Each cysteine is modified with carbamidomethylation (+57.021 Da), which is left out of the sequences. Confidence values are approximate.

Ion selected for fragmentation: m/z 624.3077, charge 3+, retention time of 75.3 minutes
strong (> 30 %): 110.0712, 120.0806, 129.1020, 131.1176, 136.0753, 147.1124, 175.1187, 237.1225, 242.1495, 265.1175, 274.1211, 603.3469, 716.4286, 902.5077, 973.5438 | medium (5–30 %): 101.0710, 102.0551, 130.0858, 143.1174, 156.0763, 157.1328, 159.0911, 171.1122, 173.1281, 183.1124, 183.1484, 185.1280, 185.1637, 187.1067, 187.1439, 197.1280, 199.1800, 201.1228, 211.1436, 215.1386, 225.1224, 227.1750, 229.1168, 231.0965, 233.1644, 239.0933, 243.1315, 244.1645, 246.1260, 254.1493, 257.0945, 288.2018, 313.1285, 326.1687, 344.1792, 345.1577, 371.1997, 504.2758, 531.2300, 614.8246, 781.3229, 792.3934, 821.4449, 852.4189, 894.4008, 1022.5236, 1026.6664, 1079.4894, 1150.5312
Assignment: TYITELANALSYCHSK
Confidence in the match: 95%
PTMs: only the fixed ones | Chemical formula: C82H127N21O27S | Theoretical neutral mass: 1869.8931 Da | Precursor mass error: +4.4 ppm | Cleavages seen: 8 of 15 | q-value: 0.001 | Protein's organism: Homo sapiens
Matched peaks: imm E at 102.06; imm H at 110.07; y1-H2O at 129.10; y1-NH3 at 130.09; imm Y at 136.08; y1 at 147.11; a2 at 237.12; b2 at 265.12; internal ITE-H2O at 326.17; internal ITE at 344.18; y3 at 371.20; y4 at 531.23; y6 at 781.32; b7 at 792.39; y7 at 894.40; y9 at 1079.49; y10 at 1150.53

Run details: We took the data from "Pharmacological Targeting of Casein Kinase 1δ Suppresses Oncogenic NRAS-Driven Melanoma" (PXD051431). The sample was obtained from Homo sapiens. Conditions of this sample: material: cells; treatment: bait: FLAG-S-USP46; extract: tandem affinity purification (anti-FLAG then S-protein). For digestion, trypsin was used. Recorded with HCD fragmentation (instrument: Q Exactive).